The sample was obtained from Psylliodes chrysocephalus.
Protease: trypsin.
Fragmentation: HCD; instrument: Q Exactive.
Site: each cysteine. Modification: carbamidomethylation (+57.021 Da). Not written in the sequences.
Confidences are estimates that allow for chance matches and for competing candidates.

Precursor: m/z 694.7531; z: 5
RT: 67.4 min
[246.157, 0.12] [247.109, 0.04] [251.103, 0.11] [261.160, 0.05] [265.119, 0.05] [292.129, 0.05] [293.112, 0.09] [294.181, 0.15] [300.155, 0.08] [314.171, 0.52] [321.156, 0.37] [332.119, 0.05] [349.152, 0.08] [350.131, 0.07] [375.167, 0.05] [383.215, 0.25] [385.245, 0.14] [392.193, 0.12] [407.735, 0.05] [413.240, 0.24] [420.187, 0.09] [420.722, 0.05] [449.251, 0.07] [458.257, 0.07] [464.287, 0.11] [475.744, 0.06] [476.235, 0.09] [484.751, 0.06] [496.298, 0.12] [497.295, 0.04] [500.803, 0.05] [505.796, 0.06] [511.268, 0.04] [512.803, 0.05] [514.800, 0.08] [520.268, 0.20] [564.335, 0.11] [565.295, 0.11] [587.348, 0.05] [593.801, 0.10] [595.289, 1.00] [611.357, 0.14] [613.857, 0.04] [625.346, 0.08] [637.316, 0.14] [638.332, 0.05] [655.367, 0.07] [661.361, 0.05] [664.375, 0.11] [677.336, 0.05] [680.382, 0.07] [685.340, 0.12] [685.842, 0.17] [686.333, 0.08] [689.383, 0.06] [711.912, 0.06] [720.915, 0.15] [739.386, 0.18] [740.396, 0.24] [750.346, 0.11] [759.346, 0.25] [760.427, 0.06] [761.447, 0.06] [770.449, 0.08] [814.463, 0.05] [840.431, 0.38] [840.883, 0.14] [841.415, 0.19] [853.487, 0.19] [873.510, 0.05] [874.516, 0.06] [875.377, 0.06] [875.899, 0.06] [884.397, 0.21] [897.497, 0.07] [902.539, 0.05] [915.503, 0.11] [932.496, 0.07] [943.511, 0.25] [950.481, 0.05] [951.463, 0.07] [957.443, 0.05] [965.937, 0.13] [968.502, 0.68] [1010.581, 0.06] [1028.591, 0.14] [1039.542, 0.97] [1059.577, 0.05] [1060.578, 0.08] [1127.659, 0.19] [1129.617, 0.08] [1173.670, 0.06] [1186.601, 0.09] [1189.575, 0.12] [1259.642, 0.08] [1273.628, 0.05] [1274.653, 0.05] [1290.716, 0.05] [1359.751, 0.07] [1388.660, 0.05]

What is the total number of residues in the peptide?
30 amino acid residues.

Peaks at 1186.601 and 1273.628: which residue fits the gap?
gap=87.027; residue=serine (S); residue mass=87.032

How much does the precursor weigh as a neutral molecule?
A neutral mass of 3468.729 Da follows from (m/z − 1.00728) × 5.

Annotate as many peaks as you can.
- y2 +AR, 246.16
- y3 +H, 383.22
- y4 +I, 496.30
- y5 +E, 625.35
- y6 +N, 739.39
- y7 +T, 840.43
- y7++, 420.72
- y8 +Q, 968.50
- y8++, 484.75
- y9 +A, 1039.54
- y9++, 520.27
- y10 +F, 1186.60
- y10++, 593.80
- y11 +S, 1273.63
- y11++, 637.32
- y12 +D, 1388.66
- y13++ +E, 759.35
- y14++ +Y, 840.88
- y15++ +S, 884.40
- y16++ +Y, 965.94
- b3 +IAE, 314.17
- b4 +V, 413.24
- b11++, 613.86
- b12++ +T, 664.38
- b13++ +L, 720.92
- b14++ +V, 770.45
- y8-H2O, 950.48
- y8-NH3, 951.46
- y8-H2O++, 475.74
- y8-NH3++, 476.24
- y9-H2O++, 511.27
- y13-H2O++, 750.35
- y15-NH3++, 875.90
- b12-H2O++, 655.37
- b13-H2O++, 711.91
- b14-H2O++, 761.45
- a4, 385.25
- int. YS, 251.10
- int. YE-CO, 265.12
- int. YE, 293.11
- int. AEV, 300.16

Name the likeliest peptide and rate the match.
IAEVPQPIHLQTLVYSYEDSFAQTNEIHAR (prob. 99%)
Probably co-isolated: GAGYADLEFGIFK [z=2] - y2 294.18, b4 349.15, b5 420.19, y4 464.29, y5 611.36, y6 740.40, y7 853.49